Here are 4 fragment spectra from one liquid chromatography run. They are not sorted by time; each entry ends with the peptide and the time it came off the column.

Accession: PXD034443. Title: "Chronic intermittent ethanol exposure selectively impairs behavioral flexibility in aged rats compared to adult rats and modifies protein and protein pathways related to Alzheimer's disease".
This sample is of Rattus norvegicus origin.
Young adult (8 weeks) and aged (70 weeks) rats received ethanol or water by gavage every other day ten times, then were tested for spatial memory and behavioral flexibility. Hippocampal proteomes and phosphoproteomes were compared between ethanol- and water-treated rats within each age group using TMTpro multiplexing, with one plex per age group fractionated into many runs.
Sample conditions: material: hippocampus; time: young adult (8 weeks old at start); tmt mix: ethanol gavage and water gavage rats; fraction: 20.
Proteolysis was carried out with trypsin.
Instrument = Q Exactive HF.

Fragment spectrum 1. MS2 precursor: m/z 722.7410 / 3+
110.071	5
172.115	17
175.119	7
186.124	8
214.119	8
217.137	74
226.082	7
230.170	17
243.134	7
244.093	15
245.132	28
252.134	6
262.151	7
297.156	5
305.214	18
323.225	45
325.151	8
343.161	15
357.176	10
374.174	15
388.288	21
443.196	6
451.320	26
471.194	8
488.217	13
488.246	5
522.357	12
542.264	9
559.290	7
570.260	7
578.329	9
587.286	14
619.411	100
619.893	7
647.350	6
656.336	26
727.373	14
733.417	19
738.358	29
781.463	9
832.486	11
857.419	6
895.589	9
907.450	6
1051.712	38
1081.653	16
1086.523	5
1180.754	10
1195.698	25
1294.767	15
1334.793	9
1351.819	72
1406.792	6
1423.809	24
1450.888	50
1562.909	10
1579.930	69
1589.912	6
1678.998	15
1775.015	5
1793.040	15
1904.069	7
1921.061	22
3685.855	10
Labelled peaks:
186.12  NV-CO internal
214.12  NV internal
217.14  a2
226.08  EN-H2O internal
243.13  LE internal
244.09  EN internal
245.13  b2
305.21  intact tag
325.15  ENV-H2O internal
343.16  ENV internal
357.18  LEN internal
374.17  b3
451.32  y1
471.19  b4-NH3
488.22  b4
522.36  y2
559.29  a5
570.26  b5-NH3
587.29  b5
619.41  y3
733.42  NGEK[TMTpro] internal
781.46  y9-H2O^2+
1051.71  y4
1180.75  y5
1334.79  y7-NH3
1351.82  y7
1450.89  y8
1562.91  y9-NH3
1579.93  y9
1679.00  y10
1775.02  y11-H2O
1793.04  y11
1904.07  y12-H2O
Putative peptide: MLENVEVNGEK[TMTpro]PAK[TMTpro] (99%)
Retention time: 44.7 min

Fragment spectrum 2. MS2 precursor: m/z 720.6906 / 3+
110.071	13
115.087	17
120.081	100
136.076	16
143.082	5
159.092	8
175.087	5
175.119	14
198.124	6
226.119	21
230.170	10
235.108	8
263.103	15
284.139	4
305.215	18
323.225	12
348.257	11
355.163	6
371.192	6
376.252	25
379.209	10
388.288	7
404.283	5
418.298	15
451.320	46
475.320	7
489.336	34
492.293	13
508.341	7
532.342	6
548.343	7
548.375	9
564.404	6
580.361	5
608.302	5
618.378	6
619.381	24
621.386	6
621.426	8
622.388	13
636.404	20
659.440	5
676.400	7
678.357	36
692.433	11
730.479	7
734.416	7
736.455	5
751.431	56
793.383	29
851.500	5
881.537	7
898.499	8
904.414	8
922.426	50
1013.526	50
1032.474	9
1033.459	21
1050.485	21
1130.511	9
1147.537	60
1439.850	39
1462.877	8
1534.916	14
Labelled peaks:
120.08  immonium F
175.12  y1
198.12  PQ-CO internal
226.12  PQ internal
235.11  FD-CO internal
263.10  FD internal
305.22  intact tag
348.26  a1
355.16  PQE internal
376.25  b1
379.21  y3
489.34  b2
492.29  y4
636.40  b3
678.36  y6
751.43  b4
793.38  y7
898.50  b5
904.41  y8-H2O
922.43  y8
1013.53  b6
1032.47  y9-H2O
1033.46  y9-NH3
1050.49  y9
1130.51  y10-NH3
1147.54  y10
Putative peptide: [TMTpro]-ALFDFDPQEDGELGFR (99%)
Retention time: 94.9 min

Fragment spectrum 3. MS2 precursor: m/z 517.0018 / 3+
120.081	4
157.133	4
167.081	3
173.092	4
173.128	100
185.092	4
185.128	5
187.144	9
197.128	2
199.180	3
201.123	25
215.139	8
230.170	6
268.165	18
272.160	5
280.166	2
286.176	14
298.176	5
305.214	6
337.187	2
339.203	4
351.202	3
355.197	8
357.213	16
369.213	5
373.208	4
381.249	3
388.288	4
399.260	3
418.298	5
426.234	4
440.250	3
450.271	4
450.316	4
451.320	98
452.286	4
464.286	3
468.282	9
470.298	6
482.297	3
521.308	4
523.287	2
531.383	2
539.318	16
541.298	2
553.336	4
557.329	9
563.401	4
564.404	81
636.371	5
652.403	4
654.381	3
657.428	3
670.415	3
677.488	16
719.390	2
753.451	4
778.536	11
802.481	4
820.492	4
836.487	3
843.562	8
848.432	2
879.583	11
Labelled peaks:
157.13  IA-CO internal
173.09  AT internal
173.13  a2
185.13  IA internal
187.14  TL-CO internal
197.13  TL-H2O internal
201.12  b2
215.14  TL internal
268.17  IAT-H2O internal
272.16  b3
286.18  IAT internal
305.21  intact tag
355.20  b4-H2O
357.21  ATLA internal
373.21  b4
399.26  IATL internal
451.32  y1
468.28  b5-H2O
539.32  b6-H2O
557.33  b6
564.40  y2
652.40  b7-H2O
670.42  b7
677.49  y3
753.45  b8-H2O
778.54  y4
879.58  y5
Putative peptide: SIATLAITTLLK[TMTpro] (99%)
Retention time: 95.5 min

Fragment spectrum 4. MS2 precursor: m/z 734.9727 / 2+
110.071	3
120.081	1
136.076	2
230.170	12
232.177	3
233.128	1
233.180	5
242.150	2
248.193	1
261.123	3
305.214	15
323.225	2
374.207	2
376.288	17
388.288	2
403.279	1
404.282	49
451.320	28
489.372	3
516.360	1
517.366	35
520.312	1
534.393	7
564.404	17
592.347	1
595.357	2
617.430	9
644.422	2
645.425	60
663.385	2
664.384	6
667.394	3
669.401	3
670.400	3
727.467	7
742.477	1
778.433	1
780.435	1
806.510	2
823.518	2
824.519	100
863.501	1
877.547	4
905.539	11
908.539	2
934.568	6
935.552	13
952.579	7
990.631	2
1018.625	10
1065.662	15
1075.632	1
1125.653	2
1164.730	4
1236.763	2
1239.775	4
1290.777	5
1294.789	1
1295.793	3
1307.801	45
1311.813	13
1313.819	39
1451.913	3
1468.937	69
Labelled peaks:
136.08  immonium Y
233.13  PY-CO internal
242.15  LQ internal
261.12  PY internal
305.21  intact tag
374.21  PYL internal
376.29  a1
404.28  b1
451.32  y1
489.37  a2
517.37  b2
564.40  y2
617.43  a3
645.43  b3
727.47  y3
742.48  b4
806.51  y4-H2O
824.52  y4
877.55  a5
905.54  b5
935.55  y5-NH3
952.58  y5
990.63  a6
1018.63  b6
1065.66  y6
1468.94  prec
Putative peptide: [TMTpro]-VLQPYLK[TMTpro] (99%)
Retention time: 69.5 min